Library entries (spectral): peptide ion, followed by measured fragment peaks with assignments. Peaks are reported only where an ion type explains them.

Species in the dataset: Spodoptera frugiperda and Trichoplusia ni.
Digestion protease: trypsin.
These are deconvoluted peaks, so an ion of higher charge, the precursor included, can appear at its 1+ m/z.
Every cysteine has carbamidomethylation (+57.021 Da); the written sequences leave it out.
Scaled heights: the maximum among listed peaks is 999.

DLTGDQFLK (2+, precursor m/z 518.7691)
(120.0810, 122) = Imm-F
(129.1024, 80) = y1-H2O
(130.0864, 85) = y1-NH3
(147.1128, 125) = y1
(159.0764, 25) = int(TG)
(201.1234, 999) = a2
(229.1182, 130) = b2
(244.0928, 39) = int(DQ)
(260.1969, 75) = y2
(274.1029, 37) = int(TGD)
(301.1142, 68) = int(GDQ)
(402.1612, 58) = int(TGDQ)
(407.2656, 67) = y3
(448.1827, 40) = int(GDQF)
(535.3248, 47) = y4
(650.3517, 39) = y5
(707.3719, 150) = y6
(808.4197, 228) = y7
Confidence: 0.99

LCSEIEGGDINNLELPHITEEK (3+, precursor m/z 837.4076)
(133.0431, 110) = Imm-C(cam)
(147.1129, 115) = y1
(215.1391, 124) = int(IT)
(217.0820, 288) = int(SE)
(229.0937, 101) = int(NN)
(235.1191, 242) = int(PH)
(243.1340, 187) = int(EI)
(246.1272, 228) = a2
(248.0700, 102) = int(CS)
(258.1450, 165) = y2-H2O
(274.1218, 711) = b2
(276.1554, 189) = y2
(330.1658, 159) = int(SEI)
(342.1777, 90) = int(INN)
(348.2028, 106) = int(LPH)
(361.1532, 127) = b3
(377.1122, 267) = int(CSE)
(462.2013, 91) = a4
(472.1899, 181) = b4-H2O
(490.1959, 253) = b4
(506.2461, 393) = y4
(578.2937, 88) = int(PHITE)
(619.3295, 183) = y5
(707.3360, 122) = int(PHITEE)
(756.3882, 200) = y6
(853.4410, 999) = y7
(966.5255, 281) = y8
(1077.5575, 107) = y9-H2O
(1095.5677, 280) = y9
(1208.6515, 121) = y10
(1322.6938, 96) = y11
(1436.7367, 159) = y12
Confidence: 0.99

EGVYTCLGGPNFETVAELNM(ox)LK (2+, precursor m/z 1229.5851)
(133.0429, 240) = Imm-C(cam)
(136.0755, 999) = Imm-Y
(187.0712, 443) = b2
(212.1025, 203) = int(PN)
(247.1075, 247) = int(YT-H2O)
(262.0853, 415) = int(TC)
(265.1176, 305) = int(YT)
(268.1271, 206) = b3-H2O
(286.1393, 605) = b3
(407.1383, 248) = int(YTC-H2O)
(407.2306, 226) = y3
(421.2056, 216) = int(GVYT)
(425.1476, 199) = int(YTC)
(431.1909, 232) = b4-H2O
(457.2765, 229) = y4-CH4SO
(488.2108, 212) = int(PNFE)
(521.2744, 418) = y4
(532.2402, 400) = b5-H2O
(570.3611, 295) = y5-CH4SO
(634.3597, 398) = y5
(699.4079, 237) = y6-CH4SO
(763.4052, 303) = y6
(770.4417, 551) = y7-CH4SO
(834.4387, 616) = y7
(933.5095, 183) = y8
(970.5570, 283) = y9-CH4SO
(1034.5558, 301) = y9
(1099.6021, 221) = y10-CH4SO
(1163.5931, 231) = y10
(1457.7607, 378) = y13-CH4SO
(1514.7809, 324) = y14-CH4SO
(1521.7592, 269) = y13
(1571.8049, 650) = y15-CH4SO
(1578.7783, 220) = y14
(1635.8041, 386) = y15
Confidence: 0.99

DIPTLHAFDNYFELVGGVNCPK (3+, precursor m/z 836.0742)
(110.0716, 66) = Imm-H
(120.0811, 902) = Imm-F
(129.1024, 107) = y1-H2O
(136.0759, 400) = Imm-Y
(147.1127, 114) = y1
(201.1235, 288) = a2
(214.1183, 54) = int(VN)
(215.1392, 50) = int(TL)
(226.1549, 45) = y2-H2O
(229.1182, 61) = b2
(244.1658, 236) = y2
(275.0798, 53) = int(NC)
(277.1181, 198) = int(FE)
(328.1621, 54) = int(GGVN)
(404.1978, 162) = y3
(518.2386, 149) = y4
(617.3079, 55) = y5
(674.3289, 236) = y6
(677.3590, 58) = b6
(731.3502, 999) = y7
(830.4174, 326) = y8
(943.5047, 130) = y9
(1010.4891, 57) = b9
(1031.4980, 130) = y18-H2O²⁺
(1124.5380, 199) = b10
(1287.5996, 284) = b11
Confidence: 0.99